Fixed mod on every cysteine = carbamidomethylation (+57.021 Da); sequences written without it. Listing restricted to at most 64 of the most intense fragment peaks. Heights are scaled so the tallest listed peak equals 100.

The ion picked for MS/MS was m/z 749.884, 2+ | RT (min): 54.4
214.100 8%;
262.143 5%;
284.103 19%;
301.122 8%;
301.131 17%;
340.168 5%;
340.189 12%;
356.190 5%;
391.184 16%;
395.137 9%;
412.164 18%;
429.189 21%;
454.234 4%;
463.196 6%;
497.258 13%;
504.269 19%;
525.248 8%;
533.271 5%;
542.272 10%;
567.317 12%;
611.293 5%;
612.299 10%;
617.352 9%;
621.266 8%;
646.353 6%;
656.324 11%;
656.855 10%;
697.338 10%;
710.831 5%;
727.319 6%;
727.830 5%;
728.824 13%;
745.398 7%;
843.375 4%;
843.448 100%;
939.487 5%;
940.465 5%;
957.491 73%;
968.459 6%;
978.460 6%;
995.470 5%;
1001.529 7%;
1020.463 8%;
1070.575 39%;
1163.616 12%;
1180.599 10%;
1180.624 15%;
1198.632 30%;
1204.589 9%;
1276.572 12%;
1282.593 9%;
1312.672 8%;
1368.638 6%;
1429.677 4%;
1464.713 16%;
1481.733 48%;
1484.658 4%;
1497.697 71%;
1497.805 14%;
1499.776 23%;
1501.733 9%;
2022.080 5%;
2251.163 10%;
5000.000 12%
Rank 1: WNQINPELIEDK
Match confidence: very strong
Modifications: none
Matched intensity: 50%
Residues the ladder does not order: P6-E7, D11-K12
Ion assignments: [(262.143, "y2"), (391.184, "y3"), (504.269, "y4"), (617.352, "y5"), (843.448, "y7"), (957.491, "y8"), (1070.575, "y9"), (1198.632, "y10"), (1312.672, "y11"), (301.131, "b2"), (429.189, "b3"), (542.272, "b4"), (656.324, "b5"), (939.487, "y8-H2O"), (940.465, "y8-NH3"), (1180.624, "y10-H2O"), (284.103, "b2-NH3"), (412.164, "b3-NH3"), (525.248, "b4-NH3"), (978.460, "b8-NH3"), (340.189, "int PEL"), (454.234, "int INPE"), (697.338, "int PELIED")]

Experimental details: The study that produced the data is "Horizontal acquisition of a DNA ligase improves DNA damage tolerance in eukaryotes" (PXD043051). The sample was obtained from Adineta vaga. Sample conditions: material: whole animal soluble protein extract. The protein sample was treated with trypsin for digestion. Instrument of acquisition: timsTOF Pro.